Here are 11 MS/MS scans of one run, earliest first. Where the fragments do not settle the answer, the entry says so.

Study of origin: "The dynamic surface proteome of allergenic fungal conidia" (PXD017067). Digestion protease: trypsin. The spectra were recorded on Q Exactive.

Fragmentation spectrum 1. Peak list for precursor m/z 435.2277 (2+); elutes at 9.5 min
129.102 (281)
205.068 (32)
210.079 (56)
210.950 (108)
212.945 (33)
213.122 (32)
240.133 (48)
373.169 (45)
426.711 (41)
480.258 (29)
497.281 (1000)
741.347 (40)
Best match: ASDVHNVK (25%)
Assigned peaks: [(497.281, "y4"), (129.102, "y1-H2O"), (373.169, "b4"), (426.711, "p-NH3^2"), (480.258, "y4-NH3")]

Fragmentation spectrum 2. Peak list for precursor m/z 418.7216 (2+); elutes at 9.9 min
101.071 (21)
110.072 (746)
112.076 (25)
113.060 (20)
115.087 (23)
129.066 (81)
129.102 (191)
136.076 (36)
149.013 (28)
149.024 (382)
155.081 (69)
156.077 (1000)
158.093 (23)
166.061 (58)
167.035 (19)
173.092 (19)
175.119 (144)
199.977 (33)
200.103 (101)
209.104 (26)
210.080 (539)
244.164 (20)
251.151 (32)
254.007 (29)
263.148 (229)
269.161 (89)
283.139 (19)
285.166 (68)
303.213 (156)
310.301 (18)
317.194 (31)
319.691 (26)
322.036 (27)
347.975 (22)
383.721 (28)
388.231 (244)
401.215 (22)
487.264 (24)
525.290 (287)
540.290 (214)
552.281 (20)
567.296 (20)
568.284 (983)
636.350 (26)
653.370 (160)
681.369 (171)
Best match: GARGPEIH (45%)
Assigned peaks: [(156.077, "y1"), (568.284, "b6"), (110.072, "Imm-H"), (540.290, "a6"), (681.369, "b7"), (653.370, "a7"), (269.161, "y2"), (129.066, "b2"), (155.081, "internal-GP"), (285.166, "b3"), (251.151, "y2-H2O"), (101.071, "a2"), (552.281, "y5")]

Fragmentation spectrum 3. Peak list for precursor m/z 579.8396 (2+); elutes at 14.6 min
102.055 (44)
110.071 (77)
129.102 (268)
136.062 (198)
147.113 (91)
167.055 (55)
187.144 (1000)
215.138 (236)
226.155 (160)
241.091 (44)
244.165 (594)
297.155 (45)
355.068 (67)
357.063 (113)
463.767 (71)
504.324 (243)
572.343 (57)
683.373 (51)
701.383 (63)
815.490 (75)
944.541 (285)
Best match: TIEGKLSSVPK (90%)
Monoisotopic mass: 1157.6656 Da
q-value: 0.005
Protein: Extracellular serine-threonine rich protein (AFUA_3G13110, Q4WYI0)
Location: 83-93
Assigned peaks: [(187.144, "a2"), (244.165, "y2"), (944.541, "y9"), (129.102, "y1-H2O"), (215.138, "b2"), (226.155, "y2-H2O"), (147.113, "y1"), (815.490, "y8"), (463.767, "y9-H2O^2"), (102.055, "Imm-E")]

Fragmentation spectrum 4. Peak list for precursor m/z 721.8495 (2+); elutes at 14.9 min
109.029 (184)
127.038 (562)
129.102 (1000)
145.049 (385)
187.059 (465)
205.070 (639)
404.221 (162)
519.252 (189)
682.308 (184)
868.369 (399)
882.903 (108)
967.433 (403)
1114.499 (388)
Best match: EAKFVADYDQTR (99%)
Monoisotopic mass: 1441.6838 Da
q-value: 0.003
Protein: Uncharacterized protein (AFUB_097500, B0YE15)
Location: 107-118
Assigned peaks: [(967.433, "y8"), (868.369, "y7"), (1114.499, "y9"), (519.252, "y4"), (682.308, "y5"), (404.221, "y3")]

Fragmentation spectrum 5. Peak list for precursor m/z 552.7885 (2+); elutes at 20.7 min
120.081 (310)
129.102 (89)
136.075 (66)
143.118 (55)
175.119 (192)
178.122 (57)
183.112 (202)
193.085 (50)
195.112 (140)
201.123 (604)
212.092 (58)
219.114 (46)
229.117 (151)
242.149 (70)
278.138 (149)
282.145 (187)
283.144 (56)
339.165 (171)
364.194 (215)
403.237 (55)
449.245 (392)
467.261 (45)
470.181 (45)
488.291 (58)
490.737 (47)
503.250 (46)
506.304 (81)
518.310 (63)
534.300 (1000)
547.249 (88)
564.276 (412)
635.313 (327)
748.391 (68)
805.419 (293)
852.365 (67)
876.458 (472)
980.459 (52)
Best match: EVAGLAPYER (98%)
Monoisotopic mass: 1103.5611 Da
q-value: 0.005
Protein: 60S ribosomal protein L36 (AFUA_4G07435, Q4WNZ0)
Location: 109-118
Assigned peaks: [(201.123, "a2"), (876.458, "y8"), (564.276, "y4"), (635.313, "y5"), (805.419, "y7"), (175.119, "y1"), (282.145, "b3-H2O"), (339.165, "b4-H2O"), (229.117, "b2"), (547.249, "y4-NH3"), (242.149, "internal-AGL"), (748.391, "y6"), (136.075, "Imm-Y")]

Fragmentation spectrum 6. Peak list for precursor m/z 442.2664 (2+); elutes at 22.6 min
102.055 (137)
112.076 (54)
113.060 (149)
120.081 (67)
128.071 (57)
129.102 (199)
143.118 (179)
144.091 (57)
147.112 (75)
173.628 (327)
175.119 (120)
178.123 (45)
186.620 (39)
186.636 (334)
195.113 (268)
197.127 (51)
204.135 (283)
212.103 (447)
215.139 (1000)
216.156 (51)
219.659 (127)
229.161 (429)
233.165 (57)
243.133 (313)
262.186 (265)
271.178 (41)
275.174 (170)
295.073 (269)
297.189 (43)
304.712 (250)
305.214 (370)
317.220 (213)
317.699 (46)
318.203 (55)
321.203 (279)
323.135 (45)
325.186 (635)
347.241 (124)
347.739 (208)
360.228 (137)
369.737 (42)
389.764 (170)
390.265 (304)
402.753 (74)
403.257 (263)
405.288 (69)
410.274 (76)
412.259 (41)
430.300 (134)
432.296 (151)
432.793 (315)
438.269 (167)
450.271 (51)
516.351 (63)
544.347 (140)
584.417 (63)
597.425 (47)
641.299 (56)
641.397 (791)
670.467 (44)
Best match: LEPNLLGK (90%)
Monoisotopic mass: 882.5175 Da
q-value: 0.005
Protein: L-amino acid oxidase LaoA (AFUA_7G06810, Q4WGZ9)
Location: 112-119
Assigned peaks: [(215.139, "a2"), (641.397, "y6"), (325.186, "internal-PNL"), (243.133, "b2"), (204.135, "y2"), (321.203, "y6^2"), (317.220, "y3"), (129.102, "y1-H2O"), (438.269, "internal-PNLL"), (544.347, "y5"), (102.055, "Imm-E"), (430.300, "y4"), (147.112, "y1")]

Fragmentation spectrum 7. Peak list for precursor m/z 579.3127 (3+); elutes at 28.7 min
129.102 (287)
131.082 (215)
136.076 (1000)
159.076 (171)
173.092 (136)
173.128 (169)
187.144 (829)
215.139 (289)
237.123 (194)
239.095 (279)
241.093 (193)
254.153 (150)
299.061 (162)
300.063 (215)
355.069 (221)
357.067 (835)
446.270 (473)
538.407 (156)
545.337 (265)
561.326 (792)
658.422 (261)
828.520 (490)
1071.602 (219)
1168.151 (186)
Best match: GTIETYDQGLIVNGKK (90%)
Monoisotopic mass: 1734.9152 Da
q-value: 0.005
Protein: Glyceraldehyde-3-phosphate dehydrogenase (AFUA_5G01970, Q4WE70)
Location: 58-73
Assigned peaks: [(136.076, "Imm-Y"), (828.520, "y8"), (446.270, "y4"), (129.102, "y1-H2O"), (545.337, "y5"), (658.422, "y6"), (1071.602, "y10"), (131.082, "a2"), (159.076, "b2")]

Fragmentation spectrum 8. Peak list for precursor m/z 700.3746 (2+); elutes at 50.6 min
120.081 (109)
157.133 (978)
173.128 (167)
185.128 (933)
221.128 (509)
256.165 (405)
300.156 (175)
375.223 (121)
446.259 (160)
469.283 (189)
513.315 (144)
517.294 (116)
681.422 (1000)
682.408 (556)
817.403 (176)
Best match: AIALDVNDAAALDK (90%)
Monoisotopic mass: 1398.7355 Da
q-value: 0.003
Protein: Saccharopine dehydrogenase [NADP(+), L-glutamate-forming] (AFUA_4G11340, Q4WQ27)
Location: 55-68
Assigned peaks: [(157.133, "a2"), (185.128, "b2"), (256.165, "b3"), (817.403, "y8"), (300.156, "internal-ALD"), (446.259, "y4"), (375.223, "y3"), (517.294, "y5")]

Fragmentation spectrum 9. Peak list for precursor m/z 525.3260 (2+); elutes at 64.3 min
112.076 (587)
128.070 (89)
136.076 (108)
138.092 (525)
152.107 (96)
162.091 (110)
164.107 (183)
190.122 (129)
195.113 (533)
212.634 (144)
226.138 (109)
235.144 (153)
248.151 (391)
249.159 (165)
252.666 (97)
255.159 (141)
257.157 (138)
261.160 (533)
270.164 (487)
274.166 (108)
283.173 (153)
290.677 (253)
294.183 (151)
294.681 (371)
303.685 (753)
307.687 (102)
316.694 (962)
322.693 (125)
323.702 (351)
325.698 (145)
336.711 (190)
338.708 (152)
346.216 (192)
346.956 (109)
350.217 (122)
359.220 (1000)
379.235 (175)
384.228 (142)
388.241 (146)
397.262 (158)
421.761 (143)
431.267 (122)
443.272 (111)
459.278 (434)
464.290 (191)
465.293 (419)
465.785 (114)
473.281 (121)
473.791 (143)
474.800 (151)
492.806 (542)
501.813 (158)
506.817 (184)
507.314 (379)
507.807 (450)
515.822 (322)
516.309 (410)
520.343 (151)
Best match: unassigned

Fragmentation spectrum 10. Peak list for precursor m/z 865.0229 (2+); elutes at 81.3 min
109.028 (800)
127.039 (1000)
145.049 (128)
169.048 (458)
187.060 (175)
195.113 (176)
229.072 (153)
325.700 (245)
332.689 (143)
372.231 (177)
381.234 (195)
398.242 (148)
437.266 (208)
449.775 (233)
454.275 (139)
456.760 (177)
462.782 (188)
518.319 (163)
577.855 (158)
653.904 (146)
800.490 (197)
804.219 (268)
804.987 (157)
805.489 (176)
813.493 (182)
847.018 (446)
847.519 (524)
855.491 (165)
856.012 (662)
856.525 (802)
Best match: no confident match

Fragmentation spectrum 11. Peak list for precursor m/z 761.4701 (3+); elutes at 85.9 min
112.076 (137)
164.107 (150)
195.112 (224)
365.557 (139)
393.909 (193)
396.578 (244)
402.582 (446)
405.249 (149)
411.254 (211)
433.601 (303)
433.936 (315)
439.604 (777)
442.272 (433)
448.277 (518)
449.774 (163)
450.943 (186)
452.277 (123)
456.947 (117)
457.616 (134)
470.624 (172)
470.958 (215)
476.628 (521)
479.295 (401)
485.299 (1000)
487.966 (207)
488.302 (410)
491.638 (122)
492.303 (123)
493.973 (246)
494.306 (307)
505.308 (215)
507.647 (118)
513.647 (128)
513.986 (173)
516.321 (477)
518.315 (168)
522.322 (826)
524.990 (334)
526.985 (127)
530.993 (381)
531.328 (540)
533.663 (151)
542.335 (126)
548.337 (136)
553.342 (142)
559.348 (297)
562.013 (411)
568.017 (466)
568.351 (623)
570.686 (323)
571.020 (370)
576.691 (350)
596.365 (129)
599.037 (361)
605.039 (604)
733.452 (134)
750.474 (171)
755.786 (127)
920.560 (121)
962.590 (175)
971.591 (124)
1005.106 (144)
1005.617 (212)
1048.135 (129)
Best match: no confident match